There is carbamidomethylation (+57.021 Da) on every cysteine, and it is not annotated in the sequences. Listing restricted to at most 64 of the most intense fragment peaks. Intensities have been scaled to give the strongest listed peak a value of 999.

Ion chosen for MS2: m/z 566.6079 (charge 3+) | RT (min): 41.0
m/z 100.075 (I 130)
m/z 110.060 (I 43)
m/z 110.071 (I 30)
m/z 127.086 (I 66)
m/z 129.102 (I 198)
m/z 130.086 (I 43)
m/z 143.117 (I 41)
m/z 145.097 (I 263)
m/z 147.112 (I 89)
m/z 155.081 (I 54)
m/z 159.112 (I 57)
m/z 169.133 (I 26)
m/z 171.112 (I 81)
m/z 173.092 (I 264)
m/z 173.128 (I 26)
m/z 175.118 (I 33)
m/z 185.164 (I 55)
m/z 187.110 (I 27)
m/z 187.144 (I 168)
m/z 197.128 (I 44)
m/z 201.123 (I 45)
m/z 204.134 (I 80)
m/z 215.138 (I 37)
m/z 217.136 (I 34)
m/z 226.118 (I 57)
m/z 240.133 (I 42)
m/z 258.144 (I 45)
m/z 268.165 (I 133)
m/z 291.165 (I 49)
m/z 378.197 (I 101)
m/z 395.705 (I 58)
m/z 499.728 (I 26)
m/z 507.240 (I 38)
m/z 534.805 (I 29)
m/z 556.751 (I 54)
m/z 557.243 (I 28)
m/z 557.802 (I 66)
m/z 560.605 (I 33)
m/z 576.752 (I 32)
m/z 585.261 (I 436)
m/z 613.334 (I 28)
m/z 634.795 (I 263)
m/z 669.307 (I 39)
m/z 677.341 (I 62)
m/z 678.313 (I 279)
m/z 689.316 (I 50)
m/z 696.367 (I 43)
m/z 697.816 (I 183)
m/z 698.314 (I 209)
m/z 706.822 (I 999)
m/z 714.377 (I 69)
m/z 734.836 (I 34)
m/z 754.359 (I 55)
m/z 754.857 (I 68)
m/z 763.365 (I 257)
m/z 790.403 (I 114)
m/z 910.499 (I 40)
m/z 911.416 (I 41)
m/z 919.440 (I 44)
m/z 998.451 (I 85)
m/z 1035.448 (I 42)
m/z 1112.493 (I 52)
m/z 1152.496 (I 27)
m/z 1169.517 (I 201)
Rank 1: ATIGSVGNSD[-18.0106]HGLESSGK
Chance of being right: 80%
Could also be: ATIGSVGNS[-18.0106]DHGLESSGK 5%
Positional isomers that this scan does not fully resolve.
Fragment annotation under the best match: 110.071 imm(H), 129.102 y1-H2O, 130.086 y1-NH3, 143.117 int. IG-CO, 145.097 a2, 147.112 y1, 155.081 b2-H2O, 171.112 int. IG, 173.092 b2, 187.144 int. TI-CO, 197.128 int. TI-H2O, 204.134 y2, 215.138 int. TI, 240.133 int. IGS-H2O, 258.144 int. IGS, 268.165 b3-H2O, 291.165 y3, 378.197 y4, 499.728 y10(2+), 507.240 y5, 556.751 y11(2+), 560.605 precursor-H2O(3+), 576.752 y12-NH3(2+), 585.261 y12(2+), 634.795 y13(2+), 669.307 y14-H2O(2+), 677.341 y7, 678.313 y14(2+), 697.816 y15-H2O(2+), 698.314 y15-NH3(2+), 706.822 y15(2+), 754.359 y16-H2O(2+), 754.857 y16-NH3(2+), 763.365 y16(2+), 911.416 y9, 998.451 y10, 1112.493 y11, 1152.496 y12-NH3, 1169.517 y12

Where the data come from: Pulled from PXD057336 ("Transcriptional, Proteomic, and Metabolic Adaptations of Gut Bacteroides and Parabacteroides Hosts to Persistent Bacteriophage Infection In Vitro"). Protein cleavage by trypsin. Instrument used: Orbitrap Exploris 480. Fragmentation used: HCD.